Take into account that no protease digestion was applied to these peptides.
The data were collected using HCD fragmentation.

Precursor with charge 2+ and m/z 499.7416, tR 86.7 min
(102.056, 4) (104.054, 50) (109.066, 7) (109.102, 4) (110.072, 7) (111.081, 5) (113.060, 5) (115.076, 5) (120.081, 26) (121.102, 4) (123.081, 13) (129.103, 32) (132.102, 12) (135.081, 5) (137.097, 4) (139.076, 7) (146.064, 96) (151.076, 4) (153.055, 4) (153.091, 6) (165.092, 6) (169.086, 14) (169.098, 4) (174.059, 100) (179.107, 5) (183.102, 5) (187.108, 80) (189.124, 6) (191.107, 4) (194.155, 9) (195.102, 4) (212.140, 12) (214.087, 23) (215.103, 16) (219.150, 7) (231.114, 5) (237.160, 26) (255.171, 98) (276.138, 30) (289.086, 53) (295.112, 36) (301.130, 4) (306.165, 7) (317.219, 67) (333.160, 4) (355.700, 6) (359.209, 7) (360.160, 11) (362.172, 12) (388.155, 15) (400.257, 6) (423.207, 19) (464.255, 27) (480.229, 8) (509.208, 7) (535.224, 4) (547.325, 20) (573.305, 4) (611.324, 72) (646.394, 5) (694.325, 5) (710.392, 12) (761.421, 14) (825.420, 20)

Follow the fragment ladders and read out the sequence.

The precursor has m/z 499.7416 and charge 2+, which gives a neutral mass of 997.469 Da.

Start at 19.018 (water plus a proton) and follow the y series from the C-terminus:
y1 132.102: +113.084 = L/I
y2 189.124: +57.022 = G
y3 317.219: +128.095 = K
y4 464.255: +147.036 = M(+15.99)
y5 611.324: +147.069 = F
y6 710.392: +99.068 = V
y7 825.420: +115.028 = D
Whole peptide (MH+) minus the last y ion: 173.06 = M with the terminal +42.01

Start at 1.007 (a proton) and follow the b series from the N-terminus:
b1 174.059: +173.052 = M with the terminal +42.01
b2 289.086: +115.027 = D
b3 388.155: +99.069 = V
b4 535.224: +147.069 = F

The matched peptide is [+42.0106]-MDVFM[+15.9949]KGL, calculated mass 997.461 Da. The mass differences alone cannot distinguish L from I.

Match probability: 0.99
Fragment matches: b1 = 174.06; a1 = 146.06; int. DV-CO = 187.11; y5 = 611.32; y3 = 317.22; b2 = 289.09; imm. M = 104.05; int. FM[+15.9949] = 295.11; int. M[+15.9949]K = 276.14; y4 = 464.26; imm. F = 120.08; y5-CH4SO = 547.33; y7 = 825.42; int. FM[+15.9949]K = 423.21; int. DV = 215.10; b3 = 388.16; y7-CH4SO = 761.42; int. DVF = 362.17; y1 = 132.10; y6 = 710.39; a3 = 360.16; int. FM[+15.9949]KG = 480.23; int. DVFM[+15.9949] = 509.21; y5++ = 306.17; y4-CH4SO = 400.26; y2 = 189.12; y6++ = 355.70; y6-CH4SO = 646.39; b4 = 535.22; int. M[+15.9949]KG = 333.16